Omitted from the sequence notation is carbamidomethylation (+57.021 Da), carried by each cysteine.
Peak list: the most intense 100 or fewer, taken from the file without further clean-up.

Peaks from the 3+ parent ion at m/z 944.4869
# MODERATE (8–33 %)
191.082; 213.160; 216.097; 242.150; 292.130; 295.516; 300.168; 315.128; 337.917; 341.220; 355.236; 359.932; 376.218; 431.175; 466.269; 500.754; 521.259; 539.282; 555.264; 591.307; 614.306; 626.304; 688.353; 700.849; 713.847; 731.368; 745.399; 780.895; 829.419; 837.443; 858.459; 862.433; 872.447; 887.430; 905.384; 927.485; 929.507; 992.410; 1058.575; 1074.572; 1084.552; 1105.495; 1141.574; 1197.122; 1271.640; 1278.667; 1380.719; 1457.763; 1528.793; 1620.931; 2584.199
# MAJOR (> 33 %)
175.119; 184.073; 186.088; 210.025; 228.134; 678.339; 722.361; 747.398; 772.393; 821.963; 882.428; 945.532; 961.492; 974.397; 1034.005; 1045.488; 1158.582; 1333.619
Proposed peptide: [+43.0058]-FIHNALAVEHQASVIIYGFSSQASAK (favoured)
Observed mass: 2830.439 Da
Annotated peaks:
191.082	b1
292.130	int GFS
376.218	y4
555.264	b4
591.307	y6
626.304	b5
678.339	y7
722.361	b6-NH3
731.368	b13++
772.393	b14-NH3++
780.895	b14++
837.443	b15++
882.428	y9
1045.488	y10
1158.582	y11
1271.640	y12
1457.763	y14
1528.793	y15

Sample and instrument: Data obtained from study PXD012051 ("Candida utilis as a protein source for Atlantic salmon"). Sample source (organism): Salmo salar. Sample details: material: blood plasma. The digesting enzyme was trypsin. Spectra were acquired on Q Exactive.